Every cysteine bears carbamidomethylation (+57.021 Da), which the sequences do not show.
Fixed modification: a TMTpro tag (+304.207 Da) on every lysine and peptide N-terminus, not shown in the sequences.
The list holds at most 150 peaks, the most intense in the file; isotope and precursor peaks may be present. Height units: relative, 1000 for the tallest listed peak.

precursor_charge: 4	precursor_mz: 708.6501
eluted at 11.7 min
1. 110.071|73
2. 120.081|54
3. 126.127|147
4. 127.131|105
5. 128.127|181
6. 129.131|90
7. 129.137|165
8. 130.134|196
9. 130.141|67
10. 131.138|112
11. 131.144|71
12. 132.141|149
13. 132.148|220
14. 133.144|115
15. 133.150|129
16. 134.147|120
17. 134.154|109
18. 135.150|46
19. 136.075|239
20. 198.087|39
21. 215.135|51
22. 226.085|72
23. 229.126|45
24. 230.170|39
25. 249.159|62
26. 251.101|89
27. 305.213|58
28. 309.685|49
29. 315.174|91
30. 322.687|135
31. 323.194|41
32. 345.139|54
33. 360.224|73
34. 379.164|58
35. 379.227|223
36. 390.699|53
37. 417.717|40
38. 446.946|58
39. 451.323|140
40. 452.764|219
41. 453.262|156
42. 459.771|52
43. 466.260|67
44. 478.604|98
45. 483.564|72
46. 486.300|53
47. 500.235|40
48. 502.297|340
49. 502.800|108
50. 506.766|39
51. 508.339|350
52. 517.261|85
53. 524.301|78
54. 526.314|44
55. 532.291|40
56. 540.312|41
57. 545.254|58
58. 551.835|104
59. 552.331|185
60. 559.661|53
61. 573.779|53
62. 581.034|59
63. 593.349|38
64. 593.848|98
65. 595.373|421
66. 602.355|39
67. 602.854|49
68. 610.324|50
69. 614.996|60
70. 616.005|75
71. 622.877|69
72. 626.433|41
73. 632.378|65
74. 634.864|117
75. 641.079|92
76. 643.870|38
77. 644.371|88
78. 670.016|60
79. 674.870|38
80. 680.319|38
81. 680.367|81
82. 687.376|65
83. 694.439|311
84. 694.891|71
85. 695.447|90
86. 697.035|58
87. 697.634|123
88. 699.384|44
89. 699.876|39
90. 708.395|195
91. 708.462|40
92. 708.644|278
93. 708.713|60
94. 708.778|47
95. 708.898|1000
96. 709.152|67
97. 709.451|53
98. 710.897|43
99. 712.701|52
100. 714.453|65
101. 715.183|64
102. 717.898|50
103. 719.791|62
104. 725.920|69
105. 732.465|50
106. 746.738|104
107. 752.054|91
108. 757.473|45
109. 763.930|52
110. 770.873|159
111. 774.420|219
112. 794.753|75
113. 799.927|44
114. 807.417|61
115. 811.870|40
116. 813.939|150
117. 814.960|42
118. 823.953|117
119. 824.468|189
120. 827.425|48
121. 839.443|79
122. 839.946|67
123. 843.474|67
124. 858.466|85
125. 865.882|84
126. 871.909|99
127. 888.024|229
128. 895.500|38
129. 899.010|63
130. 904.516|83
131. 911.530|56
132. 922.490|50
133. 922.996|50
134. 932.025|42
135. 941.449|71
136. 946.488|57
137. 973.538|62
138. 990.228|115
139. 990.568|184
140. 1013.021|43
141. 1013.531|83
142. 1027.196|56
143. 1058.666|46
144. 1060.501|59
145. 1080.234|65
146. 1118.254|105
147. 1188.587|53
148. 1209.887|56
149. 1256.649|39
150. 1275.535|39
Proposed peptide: TTHLFVVTTENVQSYIVSGK
Match probability: 99%
PTMs: only the fixed ones | Formula: C116[13C]14H209N27[15N]4O38 | Monoisotopic mass: 2830.5726 Da | Precursor mass error: -0.5 ppm | Share of listed intensity explained: 44% | Cleavages seen: 13 of 19 | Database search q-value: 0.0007 | Source protein: Vacuolar protein sorting-associated protein 11 homolog (VPS11, Q9H270) | Precursor neutral mass: 2830.571 Da | Residues whose order the peaks leave open: T1-H3, T9-N11, Q13-Y15
What each peak is:
451.32  y1 +K
508.34  y2 +G
595.37  y3 +S
694.44  y4 +V
593.35  y8^2
644.37  b3 +TTH
322.69  b3^2
379.23  b4^2 +L
904.52  b5 +F
452.76  b5^2
502.30  b6^2 +V
551.84  b7^2 +V
602.36  b8^2 +T
774.42  b11^2 +TEN
823.95  b12^2 +V
1013.02  b15^2 +QSY
643.87  b9-H2O^2
814.96  b12-H2O^2
922.49  b14-H2O^2
708.64  parent^4
345.14  int TEN
360.22  int LFV
110.07  imm. H
120.08  imm. F
136.08  imm. Y
305.21  cleaved tag
126.13  tag reporter
127.13  tag reporter
128.13  tag reporter
129.13  tag reporter
129.14  tag reporter
130.13  tag reporter
130.14  tag reporter
131.14  tag reporter
131.14  tag reporter
132.14  tag reporter
132.15  tag reporter
133.14  tag reporter
133.15  tag reporter
134.15  tag reporter
134.15  tag reporter
135.15  tag reporter
453.26  b5^2 13C
502.80  b6^2 13C
602.85  b8^2 13C
695.45  y4 13C
923.00  b14-H2O^2 13C
1013.53  b15^2 13C

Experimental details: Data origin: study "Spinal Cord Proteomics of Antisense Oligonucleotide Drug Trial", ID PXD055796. The biological material was derived from Homo sapiens. Sample details: run type: fraction series; material: spinal cord tissue; extract: high-pH reversed-phase peptide fraction; fraction: 23. Protease: trypsin. Run on Orbitrap Astral, fragmented with HCD.